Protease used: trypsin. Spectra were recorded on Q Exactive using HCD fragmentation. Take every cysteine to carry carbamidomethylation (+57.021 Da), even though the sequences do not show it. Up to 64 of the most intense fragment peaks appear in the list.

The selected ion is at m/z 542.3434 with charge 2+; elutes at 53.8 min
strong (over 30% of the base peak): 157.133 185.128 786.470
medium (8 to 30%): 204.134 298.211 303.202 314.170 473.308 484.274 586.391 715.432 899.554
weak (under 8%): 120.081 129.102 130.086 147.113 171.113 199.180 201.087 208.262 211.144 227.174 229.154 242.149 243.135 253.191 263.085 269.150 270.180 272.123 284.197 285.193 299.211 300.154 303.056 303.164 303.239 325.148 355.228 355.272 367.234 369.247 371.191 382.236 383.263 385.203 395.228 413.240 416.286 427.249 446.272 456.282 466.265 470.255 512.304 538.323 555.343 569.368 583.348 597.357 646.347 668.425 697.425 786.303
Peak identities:
mz,ion
129.102,y(1)-18
130.086,y(1)-17
147.113,y(1)
157.133,a(2)
171.113,internal IG
185.128,b(2)
199.180,internal LL-28
201.087,internal AE
204.134,y(2)
227.174,internal LL
243.135,internal EI
270.180,internal GLV
284.197,internal IGL
285.193,y(3)-18
298.211,b(3)
300.154,internal EIG
303.202,y(3)
314.170,internal LAE
369.247,b(4)
371.191,internal AEIG
383.263,internal IGLV
413.240,internal EIGL
416.286,y(4)
456.282,y(5)-17
473.308,y(5)
569.368,y(6)-17
586.391,y(6)
697.425,y(7)-18
715.432,y(7)
786.470,y(8)
899.554,y(9)
Call: ALLAEIGLVGK 0.50; else ALLAELGLVGK 0.50
I/L variants: identical fragment masses.
Measured neutral mass: 1082.672 Da